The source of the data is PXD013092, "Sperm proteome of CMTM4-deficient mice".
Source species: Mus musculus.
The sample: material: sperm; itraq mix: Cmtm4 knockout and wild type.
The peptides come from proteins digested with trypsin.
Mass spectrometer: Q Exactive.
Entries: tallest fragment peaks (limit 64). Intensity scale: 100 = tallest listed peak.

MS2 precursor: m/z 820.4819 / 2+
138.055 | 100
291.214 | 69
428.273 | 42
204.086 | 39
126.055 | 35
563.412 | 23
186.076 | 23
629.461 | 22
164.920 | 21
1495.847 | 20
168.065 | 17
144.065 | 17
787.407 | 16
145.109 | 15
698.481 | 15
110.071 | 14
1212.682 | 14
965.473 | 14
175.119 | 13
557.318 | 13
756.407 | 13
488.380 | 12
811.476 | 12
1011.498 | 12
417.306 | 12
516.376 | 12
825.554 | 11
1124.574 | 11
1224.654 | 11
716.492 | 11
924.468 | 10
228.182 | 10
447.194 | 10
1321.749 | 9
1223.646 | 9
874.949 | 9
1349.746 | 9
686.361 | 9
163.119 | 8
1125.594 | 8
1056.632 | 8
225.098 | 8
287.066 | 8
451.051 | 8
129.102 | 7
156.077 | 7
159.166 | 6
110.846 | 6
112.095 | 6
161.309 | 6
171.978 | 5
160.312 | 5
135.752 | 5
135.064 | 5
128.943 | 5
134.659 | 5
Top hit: (itraq4)-K(itraq4)VLSHTEEHK(itraq4) (99%)
Mass error: +4.5 ppm | Share of listed intensity explained: 42% | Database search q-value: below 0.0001 | Taxon: Mus musculus | Observed mass: 1638.949 Da | Residues the ladder does not order: none
Matched peaks: y1+ +K(itraq4) = 291.214, y2+ +H = 428.273, y3+ +E = 557.318, y4+ +E = 686.361, y5+ +T = 787.407, y6+ +H = 924.468, y7+ +S = 1011.498, y8+ +L = 1124.574, y9+ +V = 1223.646, b1+ +(itraq4)-K(itraq4) = 417.306, b2+ +V = 516.376, b3+ +L = 629.461, b4+ +S = 716.492, b8+ = 1212.682, b9+ +H = 1349.746, b4-H2O+ = 698.481, a2+ = 488.380, a9+ = 1321.749, precursor-H2O++ = 811.476, imm. H = 110.071, cleaved tag = 145.109, y9+ iso1 = 1224.654